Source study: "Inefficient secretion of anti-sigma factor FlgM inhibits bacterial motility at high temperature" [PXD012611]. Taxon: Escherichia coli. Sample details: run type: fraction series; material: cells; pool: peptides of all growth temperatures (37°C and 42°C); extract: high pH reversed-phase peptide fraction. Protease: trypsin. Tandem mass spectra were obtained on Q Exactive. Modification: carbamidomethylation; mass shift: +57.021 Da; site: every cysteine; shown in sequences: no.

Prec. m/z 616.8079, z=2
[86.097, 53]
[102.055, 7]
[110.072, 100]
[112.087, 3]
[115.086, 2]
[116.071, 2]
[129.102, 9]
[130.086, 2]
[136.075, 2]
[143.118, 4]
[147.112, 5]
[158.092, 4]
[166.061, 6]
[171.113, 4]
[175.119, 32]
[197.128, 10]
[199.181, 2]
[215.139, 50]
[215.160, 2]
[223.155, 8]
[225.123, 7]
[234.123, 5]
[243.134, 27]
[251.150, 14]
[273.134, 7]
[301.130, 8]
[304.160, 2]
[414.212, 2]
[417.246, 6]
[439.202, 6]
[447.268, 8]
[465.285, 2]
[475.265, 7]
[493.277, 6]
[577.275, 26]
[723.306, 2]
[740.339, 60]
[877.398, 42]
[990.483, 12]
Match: ELLHYCLER 99%
Molecular formula: C54H85N15O16S | Monoisotopic mass: 1231.6019 Da | Bonds covered: 7 of 8 | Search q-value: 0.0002 | From protein: ADP-L-glycero-D-manno-heptose-6-epimerase (hldD, P67911) | Species: Escherichia coli | Measured neutral mass: 1231.601 Da | Stretches of unproven order: E1-L2
Fragment annotation:
86.097,Imm-L/I
102.055,a1
110.072,Imm-H
112.087,Imm-R-NH3
136.075,Imm-Y
158.092,y1-NH3
175.119,y1
215.139,a2
223.155,int. LH-CO
225.123,b2-H2O
243.134,b2
251.150,int. LH
273.134,int. HY-CO
301.130,int. HY
304.160,y2
414.212,int. LHY
417.246,y3
439.202,y6(2+)
465.285,a4
475.265,b4-H2O
493.277,b4
577.275,y4
723.306,y5-NH3
740.339,y5
877.398,y6
990.483,y7